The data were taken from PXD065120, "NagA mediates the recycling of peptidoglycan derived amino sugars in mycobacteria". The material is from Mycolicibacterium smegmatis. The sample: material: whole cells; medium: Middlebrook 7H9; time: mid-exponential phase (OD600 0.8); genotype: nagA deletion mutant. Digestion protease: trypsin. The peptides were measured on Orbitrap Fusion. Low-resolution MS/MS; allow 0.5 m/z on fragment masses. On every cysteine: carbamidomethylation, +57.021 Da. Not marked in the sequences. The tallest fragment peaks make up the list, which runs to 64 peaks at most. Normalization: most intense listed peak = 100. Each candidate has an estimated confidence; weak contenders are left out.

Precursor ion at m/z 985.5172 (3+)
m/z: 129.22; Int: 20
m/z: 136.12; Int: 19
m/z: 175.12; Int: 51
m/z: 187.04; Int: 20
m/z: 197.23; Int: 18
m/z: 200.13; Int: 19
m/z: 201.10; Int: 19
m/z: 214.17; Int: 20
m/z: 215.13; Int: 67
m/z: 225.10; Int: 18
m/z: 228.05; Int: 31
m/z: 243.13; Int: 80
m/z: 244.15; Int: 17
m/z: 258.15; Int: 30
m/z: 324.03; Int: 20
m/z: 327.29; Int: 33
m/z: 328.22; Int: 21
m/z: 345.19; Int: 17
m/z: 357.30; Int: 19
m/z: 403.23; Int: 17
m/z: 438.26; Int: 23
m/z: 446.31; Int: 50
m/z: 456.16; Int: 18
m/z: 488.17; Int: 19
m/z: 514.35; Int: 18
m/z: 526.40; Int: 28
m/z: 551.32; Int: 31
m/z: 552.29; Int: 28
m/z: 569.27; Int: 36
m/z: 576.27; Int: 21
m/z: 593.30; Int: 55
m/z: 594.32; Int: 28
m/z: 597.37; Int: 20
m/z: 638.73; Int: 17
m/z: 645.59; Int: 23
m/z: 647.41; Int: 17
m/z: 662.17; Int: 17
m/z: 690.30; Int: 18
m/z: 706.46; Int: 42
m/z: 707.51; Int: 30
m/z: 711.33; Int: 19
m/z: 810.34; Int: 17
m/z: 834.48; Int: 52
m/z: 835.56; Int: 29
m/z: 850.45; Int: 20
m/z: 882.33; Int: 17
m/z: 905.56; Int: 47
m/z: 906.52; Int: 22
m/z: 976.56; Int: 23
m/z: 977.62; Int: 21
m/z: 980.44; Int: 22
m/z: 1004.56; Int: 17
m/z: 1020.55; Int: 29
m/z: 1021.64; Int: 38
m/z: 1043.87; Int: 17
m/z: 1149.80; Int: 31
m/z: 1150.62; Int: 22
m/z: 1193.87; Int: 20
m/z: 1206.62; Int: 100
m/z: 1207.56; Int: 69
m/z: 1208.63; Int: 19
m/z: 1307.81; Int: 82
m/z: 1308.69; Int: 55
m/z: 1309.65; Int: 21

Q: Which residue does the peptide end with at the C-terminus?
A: R, arginine.

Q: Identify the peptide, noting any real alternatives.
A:
  ELVNLINAHGPYAVGVTGEDAQLFTAVR, near certain

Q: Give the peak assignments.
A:
ion	m/z
y11	1206.62
b2	243.13
y11 isotope	1207.56
a2	215.13
y5	593.30
y7	834.48
y1	175.12
y4	446.31
y8	905.56
y6	706.46
b5	569.27
y3-H2O	327.29
b5-H2O	551.32
y9	1020.55
y7 isotope	835.56
y5 isotope	594.32
b4-H2O	438.26
y8 isotope	906.52
b8-NH3	850.45
y23++	1193.87
immonium Y	136.12
b4	456.16
b2-H2O	225.10
y3	345.19
b9	1004.56

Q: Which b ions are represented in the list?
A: b2, b4, b5 and b9.

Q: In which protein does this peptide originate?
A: Acetylglutamate kinase (argB, A0QYT0), residues 111 to 138.

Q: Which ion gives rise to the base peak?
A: m/z 1206.62, ion y11, the last 11 residues (GEDAQLFTAVR), charge 1+.

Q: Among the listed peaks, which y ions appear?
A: y1, y3, y4, y5, y6, y7, y8, y9, y11 and y23.